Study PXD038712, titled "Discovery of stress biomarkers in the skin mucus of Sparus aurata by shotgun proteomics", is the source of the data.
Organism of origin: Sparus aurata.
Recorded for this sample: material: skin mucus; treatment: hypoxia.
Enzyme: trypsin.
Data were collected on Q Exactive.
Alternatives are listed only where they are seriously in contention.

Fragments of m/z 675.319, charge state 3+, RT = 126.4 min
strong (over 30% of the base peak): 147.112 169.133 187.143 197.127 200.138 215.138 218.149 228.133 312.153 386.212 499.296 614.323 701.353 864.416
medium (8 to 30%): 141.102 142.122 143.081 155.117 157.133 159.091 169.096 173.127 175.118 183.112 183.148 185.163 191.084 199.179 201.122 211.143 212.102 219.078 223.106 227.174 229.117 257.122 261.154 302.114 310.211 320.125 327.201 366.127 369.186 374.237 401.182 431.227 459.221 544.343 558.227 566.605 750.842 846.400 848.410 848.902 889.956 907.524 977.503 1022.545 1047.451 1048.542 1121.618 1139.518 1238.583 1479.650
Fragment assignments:
mz,ion
175.118,y1 +R
386.212,y3 +PN
499.296,y4 +L
614.323,y5 +D
701.353,y6 +S
864.416,y7 +Y
977.503,y8 +I
1048.542,y9 +A
219.078,b2 +SM
320.125,b3 +T
1047.451,b9
369.186,y3-NH3
846.400,y7-H2O
302.114,b3-H2O
401.182,b4-H2O
191.084,a2
366.127,YSD internal
558.227,QQWD internal
159.091,immonium W
Suggested sequence: SMTVQQWDAIYSDLPNR - 90%
Molecular formula: C88H134N24O29S
Intensity explained: 36%
Cleavages seen: 10 of 16
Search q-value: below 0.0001
Organism: Sparus aurata
Neutral mass: 2022.935 Da
Residues whose order the peaks leave open: S1-M2, V4-D8, P15-N16